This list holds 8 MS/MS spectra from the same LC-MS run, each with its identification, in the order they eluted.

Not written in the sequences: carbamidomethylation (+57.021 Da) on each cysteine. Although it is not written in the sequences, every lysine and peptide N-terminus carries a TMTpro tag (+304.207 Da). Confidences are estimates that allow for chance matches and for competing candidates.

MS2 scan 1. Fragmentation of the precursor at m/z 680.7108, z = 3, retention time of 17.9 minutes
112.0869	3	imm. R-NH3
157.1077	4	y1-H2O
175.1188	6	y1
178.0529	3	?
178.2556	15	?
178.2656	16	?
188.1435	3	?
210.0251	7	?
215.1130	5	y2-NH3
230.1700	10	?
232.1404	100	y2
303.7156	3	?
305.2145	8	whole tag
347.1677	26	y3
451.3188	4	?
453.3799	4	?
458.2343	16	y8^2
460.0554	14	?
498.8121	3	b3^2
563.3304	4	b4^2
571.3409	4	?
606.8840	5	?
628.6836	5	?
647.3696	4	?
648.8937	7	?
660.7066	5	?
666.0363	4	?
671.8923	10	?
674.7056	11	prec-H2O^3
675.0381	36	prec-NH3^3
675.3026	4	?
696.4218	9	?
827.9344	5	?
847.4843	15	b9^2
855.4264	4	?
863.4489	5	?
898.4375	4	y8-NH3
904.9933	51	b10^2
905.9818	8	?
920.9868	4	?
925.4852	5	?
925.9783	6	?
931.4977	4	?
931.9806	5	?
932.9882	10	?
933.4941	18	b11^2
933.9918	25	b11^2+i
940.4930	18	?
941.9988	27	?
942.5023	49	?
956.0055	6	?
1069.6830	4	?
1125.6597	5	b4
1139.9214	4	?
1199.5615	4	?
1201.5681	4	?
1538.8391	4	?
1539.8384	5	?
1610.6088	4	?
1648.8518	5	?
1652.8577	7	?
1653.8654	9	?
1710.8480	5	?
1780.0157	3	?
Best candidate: MKQEPVRTDDGR - probable
Monoisotopic mass: 2039.1079 Da | Mass error: +1.3 ppm

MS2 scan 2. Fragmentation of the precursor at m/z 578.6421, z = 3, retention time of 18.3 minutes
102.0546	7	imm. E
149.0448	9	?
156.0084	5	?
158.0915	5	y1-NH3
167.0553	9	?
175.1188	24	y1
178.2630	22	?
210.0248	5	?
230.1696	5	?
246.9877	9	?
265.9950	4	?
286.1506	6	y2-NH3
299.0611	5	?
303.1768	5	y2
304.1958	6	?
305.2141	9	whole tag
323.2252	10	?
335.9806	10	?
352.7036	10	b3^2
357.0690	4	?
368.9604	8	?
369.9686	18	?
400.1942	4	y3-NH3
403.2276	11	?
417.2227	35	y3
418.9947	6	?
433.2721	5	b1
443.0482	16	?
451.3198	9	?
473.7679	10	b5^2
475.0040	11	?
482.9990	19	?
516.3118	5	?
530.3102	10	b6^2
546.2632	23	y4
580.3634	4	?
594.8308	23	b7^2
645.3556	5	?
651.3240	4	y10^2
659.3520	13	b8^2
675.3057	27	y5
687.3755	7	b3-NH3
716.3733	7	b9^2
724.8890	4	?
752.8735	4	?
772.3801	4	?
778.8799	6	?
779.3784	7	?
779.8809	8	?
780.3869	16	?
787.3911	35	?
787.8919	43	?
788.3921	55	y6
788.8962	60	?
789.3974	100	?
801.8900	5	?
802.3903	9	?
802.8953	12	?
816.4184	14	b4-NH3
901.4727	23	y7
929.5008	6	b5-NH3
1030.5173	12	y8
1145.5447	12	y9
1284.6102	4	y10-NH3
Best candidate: QRDELIEENQR - confident
Monoisotopic mass: 1732.9029 Da | Mass error: +0.9 ppm

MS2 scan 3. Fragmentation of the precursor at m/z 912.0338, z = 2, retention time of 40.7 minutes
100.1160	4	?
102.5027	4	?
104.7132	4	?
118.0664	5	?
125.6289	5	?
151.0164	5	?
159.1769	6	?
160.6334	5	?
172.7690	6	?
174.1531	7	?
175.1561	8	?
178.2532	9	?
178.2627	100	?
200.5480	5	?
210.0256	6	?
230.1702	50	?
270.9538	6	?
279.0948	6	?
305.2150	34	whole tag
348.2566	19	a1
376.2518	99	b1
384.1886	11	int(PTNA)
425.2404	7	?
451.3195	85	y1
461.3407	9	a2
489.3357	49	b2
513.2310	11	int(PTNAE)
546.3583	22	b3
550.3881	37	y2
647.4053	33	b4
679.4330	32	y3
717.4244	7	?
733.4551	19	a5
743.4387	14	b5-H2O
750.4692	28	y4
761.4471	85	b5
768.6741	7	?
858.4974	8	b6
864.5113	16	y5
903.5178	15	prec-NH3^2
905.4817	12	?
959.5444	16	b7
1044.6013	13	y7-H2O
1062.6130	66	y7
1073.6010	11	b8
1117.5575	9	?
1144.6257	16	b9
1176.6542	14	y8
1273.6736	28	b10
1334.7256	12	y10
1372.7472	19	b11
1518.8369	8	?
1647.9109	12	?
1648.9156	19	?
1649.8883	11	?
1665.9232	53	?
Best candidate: ALGTNPTNAEVK - confident
Monoisotopic mass: 1822.0446 Da | Mass error: +4.7 ppm

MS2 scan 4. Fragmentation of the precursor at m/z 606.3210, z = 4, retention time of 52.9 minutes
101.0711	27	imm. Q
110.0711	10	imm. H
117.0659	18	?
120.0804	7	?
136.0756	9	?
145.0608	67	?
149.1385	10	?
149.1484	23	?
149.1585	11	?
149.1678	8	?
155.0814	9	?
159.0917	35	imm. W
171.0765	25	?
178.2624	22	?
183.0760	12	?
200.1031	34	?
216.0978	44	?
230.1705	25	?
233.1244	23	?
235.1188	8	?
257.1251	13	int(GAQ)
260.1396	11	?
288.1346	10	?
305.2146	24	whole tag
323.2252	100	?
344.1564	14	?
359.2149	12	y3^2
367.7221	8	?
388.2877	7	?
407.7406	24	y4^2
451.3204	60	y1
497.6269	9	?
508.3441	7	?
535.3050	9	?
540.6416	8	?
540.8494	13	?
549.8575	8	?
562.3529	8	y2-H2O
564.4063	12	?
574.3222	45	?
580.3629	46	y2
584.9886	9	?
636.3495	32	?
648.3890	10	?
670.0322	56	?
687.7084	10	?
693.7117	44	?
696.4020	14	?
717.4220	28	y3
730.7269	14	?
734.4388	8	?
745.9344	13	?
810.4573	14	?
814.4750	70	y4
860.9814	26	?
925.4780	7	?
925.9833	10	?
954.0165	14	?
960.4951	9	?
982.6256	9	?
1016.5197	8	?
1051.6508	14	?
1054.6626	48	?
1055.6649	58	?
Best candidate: SGAQATWTEVSWPHEK - probable
Monoisotopic mass: 2421.2574 Da | Mass error: -1.0 ppm

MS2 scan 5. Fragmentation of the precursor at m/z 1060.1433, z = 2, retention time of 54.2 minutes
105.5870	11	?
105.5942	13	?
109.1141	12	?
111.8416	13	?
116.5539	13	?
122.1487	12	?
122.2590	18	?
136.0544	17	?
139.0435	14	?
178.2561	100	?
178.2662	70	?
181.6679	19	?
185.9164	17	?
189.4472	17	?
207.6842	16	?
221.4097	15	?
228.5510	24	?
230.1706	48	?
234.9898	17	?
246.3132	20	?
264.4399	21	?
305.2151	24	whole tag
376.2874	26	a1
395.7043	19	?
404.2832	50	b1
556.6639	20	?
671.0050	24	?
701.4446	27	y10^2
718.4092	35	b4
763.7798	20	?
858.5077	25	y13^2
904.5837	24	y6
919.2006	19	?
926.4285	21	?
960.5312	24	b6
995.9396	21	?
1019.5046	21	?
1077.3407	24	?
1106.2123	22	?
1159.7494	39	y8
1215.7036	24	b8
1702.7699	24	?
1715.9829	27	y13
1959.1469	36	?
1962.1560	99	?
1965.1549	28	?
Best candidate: VGQEIEVRPGIVSK - probable
Monoisotopic mass: 2118.2658 Da | Mass error: +3.0 ppm

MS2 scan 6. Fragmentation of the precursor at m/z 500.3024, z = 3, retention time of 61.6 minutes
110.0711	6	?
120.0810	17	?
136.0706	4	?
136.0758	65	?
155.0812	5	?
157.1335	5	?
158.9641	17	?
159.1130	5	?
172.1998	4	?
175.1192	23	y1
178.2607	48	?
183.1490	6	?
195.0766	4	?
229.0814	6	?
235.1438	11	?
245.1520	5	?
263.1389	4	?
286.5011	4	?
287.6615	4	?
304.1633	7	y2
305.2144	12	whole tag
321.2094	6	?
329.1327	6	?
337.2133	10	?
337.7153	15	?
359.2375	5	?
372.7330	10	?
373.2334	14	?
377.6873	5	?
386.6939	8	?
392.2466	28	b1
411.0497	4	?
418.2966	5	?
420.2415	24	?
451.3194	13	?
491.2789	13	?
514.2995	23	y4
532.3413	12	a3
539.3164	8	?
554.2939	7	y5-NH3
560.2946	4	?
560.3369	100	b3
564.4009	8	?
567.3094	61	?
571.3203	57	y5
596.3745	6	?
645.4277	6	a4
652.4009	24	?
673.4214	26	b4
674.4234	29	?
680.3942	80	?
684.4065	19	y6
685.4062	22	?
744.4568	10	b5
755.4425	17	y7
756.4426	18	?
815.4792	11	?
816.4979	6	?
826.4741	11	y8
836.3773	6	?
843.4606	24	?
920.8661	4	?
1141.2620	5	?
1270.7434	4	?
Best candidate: SPAIAALGPIER - confident
Monoisotopic mass: 1497.8840 Da | Mass error: +0.9 ppm

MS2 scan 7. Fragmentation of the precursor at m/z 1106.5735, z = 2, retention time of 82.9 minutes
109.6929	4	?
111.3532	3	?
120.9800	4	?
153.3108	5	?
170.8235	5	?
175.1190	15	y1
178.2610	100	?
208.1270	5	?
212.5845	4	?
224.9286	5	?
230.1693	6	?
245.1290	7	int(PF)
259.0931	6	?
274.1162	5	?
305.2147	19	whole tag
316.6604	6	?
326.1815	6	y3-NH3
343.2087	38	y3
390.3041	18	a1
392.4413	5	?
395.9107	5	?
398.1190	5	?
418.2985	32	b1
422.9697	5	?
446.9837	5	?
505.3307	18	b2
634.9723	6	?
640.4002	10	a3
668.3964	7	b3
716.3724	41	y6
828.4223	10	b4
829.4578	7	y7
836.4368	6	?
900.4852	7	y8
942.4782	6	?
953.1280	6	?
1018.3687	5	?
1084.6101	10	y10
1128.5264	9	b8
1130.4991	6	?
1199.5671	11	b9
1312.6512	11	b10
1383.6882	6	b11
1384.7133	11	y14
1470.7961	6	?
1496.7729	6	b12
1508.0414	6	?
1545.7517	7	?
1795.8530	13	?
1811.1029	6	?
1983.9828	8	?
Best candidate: LSYCGGGEALAIPFEPAR - confident
Monoisotopic mass: 2211.1319 Da | Mass error: +0.3 ppm

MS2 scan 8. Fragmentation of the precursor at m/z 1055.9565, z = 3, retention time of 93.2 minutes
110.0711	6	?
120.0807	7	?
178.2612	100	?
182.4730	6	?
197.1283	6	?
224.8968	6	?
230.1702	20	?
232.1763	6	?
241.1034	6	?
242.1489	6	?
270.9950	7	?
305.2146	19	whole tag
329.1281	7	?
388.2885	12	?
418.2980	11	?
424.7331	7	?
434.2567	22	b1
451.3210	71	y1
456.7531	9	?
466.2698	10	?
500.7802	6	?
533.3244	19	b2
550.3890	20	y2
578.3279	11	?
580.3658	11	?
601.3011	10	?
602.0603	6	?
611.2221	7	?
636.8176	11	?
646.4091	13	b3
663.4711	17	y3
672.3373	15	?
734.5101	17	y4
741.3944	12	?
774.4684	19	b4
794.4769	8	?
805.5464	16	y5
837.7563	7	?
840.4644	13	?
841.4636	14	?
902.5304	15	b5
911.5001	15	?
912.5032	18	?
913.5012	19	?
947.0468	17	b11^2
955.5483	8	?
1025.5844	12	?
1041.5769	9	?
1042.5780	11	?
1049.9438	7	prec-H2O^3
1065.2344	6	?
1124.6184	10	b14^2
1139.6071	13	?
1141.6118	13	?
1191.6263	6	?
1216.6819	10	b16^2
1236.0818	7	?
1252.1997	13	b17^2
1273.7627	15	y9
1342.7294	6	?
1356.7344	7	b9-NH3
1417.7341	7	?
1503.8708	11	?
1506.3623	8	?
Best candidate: EVLQQLETQKSPEELAALVK - confident
Monoisotopic mass: 3164.8478 Da | Mass error: -0.0 ppm

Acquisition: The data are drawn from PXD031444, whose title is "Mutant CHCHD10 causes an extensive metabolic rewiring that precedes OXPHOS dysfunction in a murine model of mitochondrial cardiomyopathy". Species of origin: Mus musculus. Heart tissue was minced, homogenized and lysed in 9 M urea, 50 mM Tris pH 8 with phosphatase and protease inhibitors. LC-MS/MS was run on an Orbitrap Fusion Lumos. The sample: material: heart. The peptides result from digestion with trypsin. Note that the data were acquired on Orbitrap Fusion Lumos with HCD fragmentation.